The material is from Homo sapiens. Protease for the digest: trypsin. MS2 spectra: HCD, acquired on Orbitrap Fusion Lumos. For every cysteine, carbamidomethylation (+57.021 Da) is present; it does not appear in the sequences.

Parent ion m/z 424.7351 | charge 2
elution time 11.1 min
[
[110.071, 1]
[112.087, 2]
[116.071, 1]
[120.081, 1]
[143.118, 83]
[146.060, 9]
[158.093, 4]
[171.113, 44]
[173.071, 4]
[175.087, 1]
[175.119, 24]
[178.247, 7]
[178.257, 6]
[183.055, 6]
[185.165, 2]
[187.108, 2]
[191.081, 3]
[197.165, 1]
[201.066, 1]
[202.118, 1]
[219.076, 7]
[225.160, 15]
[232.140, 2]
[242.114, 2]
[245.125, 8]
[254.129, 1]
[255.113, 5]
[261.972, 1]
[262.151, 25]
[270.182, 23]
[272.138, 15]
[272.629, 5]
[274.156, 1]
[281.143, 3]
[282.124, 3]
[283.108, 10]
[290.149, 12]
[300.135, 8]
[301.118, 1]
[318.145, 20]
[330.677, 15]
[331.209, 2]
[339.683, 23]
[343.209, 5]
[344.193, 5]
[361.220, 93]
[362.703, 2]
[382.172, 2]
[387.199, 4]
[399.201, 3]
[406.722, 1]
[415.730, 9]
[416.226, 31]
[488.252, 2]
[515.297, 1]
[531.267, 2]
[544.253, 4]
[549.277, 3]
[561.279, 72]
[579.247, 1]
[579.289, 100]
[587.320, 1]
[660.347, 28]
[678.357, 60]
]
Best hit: GLVW[Dioxidation]VSR [0.90]
Modified residues: dioxidation on W4 | Molecular formula: C38H61N11O11 | Precursor error: +0.5 ppm | Intensity explained: 83% | Backbone bonds with an ion: 5 of 6 | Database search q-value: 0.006 | Protein match: Immunoglobulin heavy variable 3-74 (IGHV3-74, A0A0B4J1X5) | Position in protein: 63-69 | Precursor neutral mass: 847.456 Da | Residues the ladder does not order: G1-L2
Ions assigned: 175.119 -> y1, 262.151 -> y2, 361.220 -> y3, 579.289 -> y4, 290.149 -> y4 2+, 678.357 -> y5, 339.683 -> y5 2+, 171.113 -> b2, 270.182 -> b3, 488.252 -> b4, 587.320 -> b5, 158.093 -> y1-NH3, 245.125 -> y2-NH3, 343.209 -> y3-H2O, 344.193 -> y3-NH3, 561.279 -> y4-H2O, 281.143 -> y4-H2O 2+, 660.347 -> y5-H2O, 330.677 -> y5-H2O 2+, 143.118 -> a2, 415.730 -> precursor-H2O 2+, 416.226 -> precursor-NH3 2+, 187.108 -> int VS, 318.145 -> int VW[Dioxidation], 112.087 -> imm(R-NH3)